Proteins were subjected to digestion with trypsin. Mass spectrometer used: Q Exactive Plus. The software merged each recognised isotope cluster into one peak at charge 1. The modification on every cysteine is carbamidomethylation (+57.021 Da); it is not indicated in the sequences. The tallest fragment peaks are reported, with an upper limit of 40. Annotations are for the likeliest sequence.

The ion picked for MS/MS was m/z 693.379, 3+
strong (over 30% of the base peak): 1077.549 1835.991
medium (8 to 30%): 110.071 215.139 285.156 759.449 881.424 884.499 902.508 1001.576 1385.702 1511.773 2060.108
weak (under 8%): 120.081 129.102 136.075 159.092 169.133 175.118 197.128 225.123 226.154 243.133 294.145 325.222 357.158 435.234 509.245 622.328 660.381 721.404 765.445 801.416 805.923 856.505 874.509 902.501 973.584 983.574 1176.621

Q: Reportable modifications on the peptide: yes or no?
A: No.

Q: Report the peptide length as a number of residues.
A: Its length is 18 residues.

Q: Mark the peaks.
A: 175.12 y1 +R, 509.25 y4 +GNY, 622.33 y5 +L, 721.40 y6 +V, 881.42 y7 +C, 1077.55 y9 +PV, 1176.62 y10 +V, 1511.77 y13 +PTH, 805.92 y14²⁺ +V, 1835.99 y16 +PK, 243.13 b2 +EL, 765.45 b7, 902.51 b8 +H, 1001.58 b9 +V, 225.12 b2-H2O, 884.50 b8-H2O, 215.14 a2, 874.51 a8, 973.58 a9, 169.13 VP-CO internal, 197.13 VP internal, 226.15 PK internal, 285.16 LGN internal, 325.22 PKV internal, 357.16 PVC internal, 435.23 VPTH internal, 660.38 PKVPTH internal, 110.07 immonium H, 136.08 immonium Y

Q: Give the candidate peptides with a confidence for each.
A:
1. ELPKVPTHVPVCVLGNYR (confident)

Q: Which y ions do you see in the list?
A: y1, y4, y5, y6, y7, y9, y10, y13, y14 and y16.

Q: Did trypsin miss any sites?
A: 1, located after K4.

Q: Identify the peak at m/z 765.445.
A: Ion b7 is the peak at m/z 765.445: the first 7 residues (ELPKVPT), charge 1+.